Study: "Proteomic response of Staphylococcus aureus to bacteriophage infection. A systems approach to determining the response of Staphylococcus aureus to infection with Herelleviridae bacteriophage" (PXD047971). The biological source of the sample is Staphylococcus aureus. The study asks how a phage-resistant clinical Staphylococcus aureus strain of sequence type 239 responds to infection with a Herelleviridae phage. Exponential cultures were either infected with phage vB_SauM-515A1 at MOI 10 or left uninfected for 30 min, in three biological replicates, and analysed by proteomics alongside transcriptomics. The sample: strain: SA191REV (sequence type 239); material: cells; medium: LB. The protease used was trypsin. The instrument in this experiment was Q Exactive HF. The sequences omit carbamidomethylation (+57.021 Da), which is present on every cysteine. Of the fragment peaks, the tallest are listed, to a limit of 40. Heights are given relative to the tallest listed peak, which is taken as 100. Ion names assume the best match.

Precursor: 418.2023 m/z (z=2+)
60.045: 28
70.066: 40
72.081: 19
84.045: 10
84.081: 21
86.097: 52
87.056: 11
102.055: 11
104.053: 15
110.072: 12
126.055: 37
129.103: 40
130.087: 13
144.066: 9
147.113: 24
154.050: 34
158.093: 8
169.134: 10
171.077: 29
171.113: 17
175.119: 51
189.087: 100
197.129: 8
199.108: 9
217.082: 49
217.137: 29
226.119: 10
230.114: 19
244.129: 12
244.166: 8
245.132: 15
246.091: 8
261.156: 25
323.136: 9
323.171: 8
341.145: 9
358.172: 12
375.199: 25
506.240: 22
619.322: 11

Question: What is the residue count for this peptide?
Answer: 7 residues long.

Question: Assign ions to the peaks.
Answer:
147.113 → y1 +K
261.156 → y2 +N
375.199 → y3 +N
506.240 → y4 +M
619.322 → y5 +L
217.082 → b2 +SE
129.103 → y1-H2O
130.087 → y1-NH3
244.129 → y2-NH3
358.172 → y3-NH3
60.045 → a1
189.087 → a2
217.137 → LM-CO internal
245.132 → LM internal
246.091 → MN internal
84.045 → imm E-H2O
84.081 → imm K-NH3
86.097 → imm L/I
87.056 → imm N
102.055 → imm E
104.053 → imm M

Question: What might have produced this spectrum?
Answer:
1) SELMNNK (confidence 99%)

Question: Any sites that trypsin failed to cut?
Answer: None were missed.

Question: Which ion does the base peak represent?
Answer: The identity of the m/z 189.087 peak is a2: the first 2 residues (SE), charge 1+, minus CO.

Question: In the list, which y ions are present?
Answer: y1, y2, y3, y4 and y5.